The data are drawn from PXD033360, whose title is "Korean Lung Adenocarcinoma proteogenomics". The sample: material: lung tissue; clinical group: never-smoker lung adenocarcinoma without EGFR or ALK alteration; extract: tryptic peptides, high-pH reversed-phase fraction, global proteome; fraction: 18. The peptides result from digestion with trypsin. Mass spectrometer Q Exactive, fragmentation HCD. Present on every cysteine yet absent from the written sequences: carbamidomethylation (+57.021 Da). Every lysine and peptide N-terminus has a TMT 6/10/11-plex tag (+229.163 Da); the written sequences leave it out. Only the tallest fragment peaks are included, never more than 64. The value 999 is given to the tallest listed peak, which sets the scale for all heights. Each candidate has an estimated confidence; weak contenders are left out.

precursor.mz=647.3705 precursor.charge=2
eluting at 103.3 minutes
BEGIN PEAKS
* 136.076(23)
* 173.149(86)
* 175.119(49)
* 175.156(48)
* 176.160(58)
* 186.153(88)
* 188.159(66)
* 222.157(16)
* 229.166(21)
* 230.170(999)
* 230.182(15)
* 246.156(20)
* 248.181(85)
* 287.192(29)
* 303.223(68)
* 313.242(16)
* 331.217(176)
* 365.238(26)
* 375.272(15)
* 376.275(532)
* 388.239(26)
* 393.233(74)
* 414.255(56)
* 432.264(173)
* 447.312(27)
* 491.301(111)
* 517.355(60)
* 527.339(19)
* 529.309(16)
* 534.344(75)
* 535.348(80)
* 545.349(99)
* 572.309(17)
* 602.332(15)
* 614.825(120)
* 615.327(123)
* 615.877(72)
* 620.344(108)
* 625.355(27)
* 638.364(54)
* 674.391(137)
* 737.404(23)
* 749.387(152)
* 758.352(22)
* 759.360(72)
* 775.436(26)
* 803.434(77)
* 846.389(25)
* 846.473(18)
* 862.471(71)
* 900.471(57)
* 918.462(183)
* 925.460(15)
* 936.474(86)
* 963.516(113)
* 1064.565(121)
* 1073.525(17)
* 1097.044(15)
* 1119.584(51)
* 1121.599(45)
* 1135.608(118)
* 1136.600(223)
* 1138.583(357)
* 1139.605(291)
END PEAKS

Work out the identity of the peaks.
376.28 is y1 +K; 491.30 is y2 +D; 620.34 is y3 +E; 749.39 is y4 +E; 862.47 is y5 +I; 963.52 is y6 +T; 331.22 is b1 +T; 432.26 is b2 +T; 545.35 is b3 +I; 674.39 is b4 +E; 803.43 is b5 +E; 918.46 is b6 +D; 602.33 is y3-H2O; 414.26 is b2-H2O; 527.34 is b3-H2O; 303.22 is a1; 517.36 is a3; 775.44 is a5; 638.36 is precursor-H2O++; 230.17 is tag ion

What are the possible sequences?
TTIEEDK - 99%

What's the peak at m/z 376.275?
The annotation at m/z 376.275 is y1, which stands for the last residue (K), charge 1+.

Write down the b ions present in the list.
b1, b2, b3, b4, b5 and b6.

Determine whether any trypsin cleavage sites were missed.
Zero.